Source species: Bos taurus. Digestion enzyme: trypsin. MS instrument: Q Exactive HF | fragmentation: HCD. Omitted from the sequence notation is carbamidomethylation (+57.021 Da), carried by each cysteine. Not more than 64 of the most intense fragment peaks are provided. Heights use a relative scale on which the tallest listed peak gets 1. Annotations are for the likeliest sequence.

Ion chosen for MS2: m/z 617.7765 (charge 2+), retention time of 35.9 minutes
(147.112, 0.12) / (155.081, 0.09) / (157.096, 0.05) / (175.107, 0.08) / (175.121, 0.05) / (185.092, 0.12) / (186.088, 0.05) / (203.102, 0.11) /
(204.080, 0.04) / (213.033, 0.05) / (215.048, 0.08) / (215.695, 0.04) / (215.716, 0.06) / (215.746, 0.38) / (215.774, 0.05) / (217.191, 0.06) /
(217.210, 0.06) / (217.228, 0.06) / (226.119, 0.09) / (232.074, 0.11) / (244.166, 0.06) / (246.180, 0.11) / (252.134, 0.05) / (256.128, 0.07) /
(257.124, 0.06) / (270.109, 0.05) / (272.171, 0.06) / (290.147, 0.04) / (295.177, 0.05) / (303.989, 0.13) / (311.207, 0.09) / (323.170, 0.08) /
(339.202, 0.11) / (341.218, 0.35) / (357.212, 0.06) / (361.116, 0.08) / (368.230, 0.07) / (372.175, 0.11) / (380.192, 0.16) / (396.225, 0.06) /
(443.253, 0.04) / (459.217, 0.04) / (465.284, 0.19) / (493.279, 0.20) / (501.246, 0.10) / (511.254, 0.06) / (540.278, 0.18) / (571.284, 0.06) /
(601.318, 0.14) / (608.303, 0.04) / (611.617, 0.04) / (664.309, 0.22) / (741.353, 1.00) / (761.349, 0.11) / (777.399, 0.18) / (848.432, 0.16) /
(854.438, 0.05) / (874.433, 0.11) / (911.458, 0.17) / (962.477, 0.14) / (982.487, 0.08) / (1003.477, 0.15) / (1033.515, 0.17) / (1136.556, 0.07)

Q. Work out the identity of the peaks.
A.
  147.11 y1 +K
  246.18 y2 +V
  601.32 y5 +PEE
  761.35 y6 +C
  874.43 y7 +L
  1003.48 y8 +E
  232.07 b2 +AC
  361.12 b3 +E
  357.21 y3-18
  372.18 y6-18(2+)
  204.08 a2

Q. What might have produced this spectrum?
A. ACELCPEEVK (0.99)
Likely interfering peptide: TTANAIYCPPK [z=2] - b2 203.10, y2 244.17, y3 341.22, b5 459.22, y4 501.25, y5 664.31, y6 777.40, y7 848.43, y8 962.48, y9 1033.52